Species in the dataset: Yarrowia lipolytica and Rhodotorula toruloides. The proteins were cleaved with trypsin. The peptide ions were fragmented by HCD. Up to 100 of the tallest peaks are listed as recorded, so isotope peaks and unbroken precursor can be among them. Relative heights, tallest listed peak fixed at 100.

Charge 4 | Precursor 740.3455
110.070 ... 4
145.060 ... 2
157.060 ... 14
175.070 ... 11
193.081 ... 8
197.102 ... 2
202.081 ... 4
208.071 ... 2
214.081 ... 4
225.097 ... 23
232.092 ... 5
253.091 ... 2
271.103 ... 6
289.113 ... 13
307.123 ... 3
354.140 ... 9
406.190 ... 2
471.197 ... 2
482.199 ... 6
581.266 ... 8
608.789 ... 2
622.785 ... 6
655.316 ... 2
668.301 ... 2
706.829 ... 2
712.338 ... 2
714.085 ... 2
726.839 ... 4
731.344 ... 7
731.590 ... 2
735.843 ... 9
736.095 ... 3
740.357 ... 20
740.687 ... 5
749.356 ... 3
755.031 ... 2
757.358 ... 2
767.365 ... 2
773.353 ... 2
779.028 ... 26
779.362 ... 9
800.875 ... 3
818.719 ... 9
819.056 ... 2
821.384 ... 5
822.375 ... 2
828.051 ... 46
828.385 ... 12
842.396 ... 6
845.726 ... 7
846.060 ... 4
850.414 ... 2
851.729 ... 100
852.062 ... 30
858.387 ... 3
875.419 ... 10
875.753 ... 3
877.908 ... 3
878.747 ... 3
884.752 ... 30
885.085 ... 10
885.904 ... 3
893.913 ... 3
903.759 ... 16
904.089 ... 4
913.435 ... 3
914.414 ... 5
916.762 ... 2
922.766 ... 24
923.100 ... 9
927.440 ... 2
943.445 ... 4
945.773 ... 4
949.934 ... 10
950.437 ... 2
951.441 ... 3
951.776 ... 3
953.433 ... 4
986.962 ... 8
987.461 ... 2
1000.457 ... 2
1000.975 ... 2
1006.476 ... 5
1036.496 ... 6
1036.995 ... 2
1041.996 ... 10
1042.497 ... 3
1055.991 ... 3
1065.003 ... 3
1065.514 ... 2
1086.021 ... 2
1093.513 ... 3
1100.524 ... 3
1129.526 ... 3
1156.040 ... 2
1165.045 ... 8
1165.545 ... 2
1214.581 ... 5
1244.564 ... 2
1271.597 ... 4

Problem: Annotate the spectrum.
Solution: 193.08: y2 | 307.12: y4 | 406.19: y5 | 712.34: y22+++ | 731.34: y23+++ | 225.10: b2 | 354.14: b3 | 482.20: b4 | 581.27: b5 | 668.30: b6 | 767.37: b7 | 953.43: b9 | 1244.56: b12 | 622.79: b12++ | 706.83: b14++ | 757.36: b15++ | 821.38: b16++ | 885.90: b17++ | 914.41: b18++ | 949.93: b19++ | 1006.48: b20++ | 1042.00: b21++ | 779.03: b23+++ | 828.05: b24+++ | 851.73: b25+++ | 884.75: b26+++ | 903.76: b27+++ | 922.77: b28+++ | 175.07: y2-H2O | 232.09: y3-H2O | 289.11: y4-H2O | 749.36: b7-H2O | 197.10: a2 | 735.84: precursor-H2O++++ | 736.10: precursor-NH3++++ | 145.06: int GS | 202.08: int GGS | 253.09: int HD | 471.20: int AHDF | 110.07: immonium H | 779.36: b23+++ iso1 | 828.39: b24+++ iso1 | 852.06: b25+++ iso1 | 885.09: b26+++ iso1 | 904.09: b27+++ iso1 | 923.10: b28+++ iso1 | 950.44: b19++ iso1 | 1042.50: b21++ iso1

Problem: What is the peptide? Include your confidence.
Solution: SHEQVSVGEGPHPATQEGALAHDFAVGGSS (near certain)

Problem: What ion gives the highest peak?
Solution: m/z 851.729 represents b25+++, namely the first 25 residues (SHEQVSVGEGPHPATQEGALAHDFA), charge 3+.

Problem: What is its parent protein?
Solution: BY PROTMAP: gi|472586646|gb|EMS24165.1| arrestin/PY protein 1 [Rhodosporidium toruloides NP11] gi|647398058|emb|CDR41665.1| RHTO0S06e03994g1_1 [Rhodosporidium toruloides] (FGENESH: predicted gene_3.343, A0A0K3CFP9, Rhodotorula toruloides), residues 886 to 915.

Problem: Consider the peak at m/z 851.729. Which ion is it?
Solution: Ion: b25+++. m/z: 851.729. Corresponds to the first 25 residues (SHEQVSVGEGPHPATQEGALAHDFA), charge 3+.